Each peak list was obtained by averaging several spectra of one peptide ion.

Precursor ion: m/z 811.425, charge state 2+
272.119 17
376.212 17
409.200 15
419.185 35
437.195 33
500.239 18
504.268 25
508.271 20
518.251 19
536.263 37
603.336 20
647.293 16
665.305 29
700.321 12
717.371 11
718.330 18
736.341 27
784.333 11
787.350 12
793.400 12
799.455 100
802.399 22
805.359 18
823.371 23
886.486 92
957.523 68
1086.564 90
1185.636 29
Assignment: STTFVEASPVVQTQK (very strong)
Calculated mass: 1620.8359 Da | Intensity explained: 90% | Backbone bonds with an ion: 9 of 14
Peaks accounted for: 799.455 y7, 886.486 y8, 1086.564 y10, 957.523 y9, 536.263 b5, 419.185 b4-H2O, 437.195 b4, 665.305 b6, 1185.636 y11, 736.341 b7, 504.268 y4, 823.371 b8, 603.336 y5, 508.271 a5, 518.251 b5-H2O, 718.330 b7-H2O, 805.359 b8-H2O, 376.212 y3, 272.119 b3-H2O, 647.293 b6-H2O, 409.200 a4, 717.371 y13(2+)

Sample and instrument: Taxon: Zea mays. The spectra were recorded with CID fragmentation.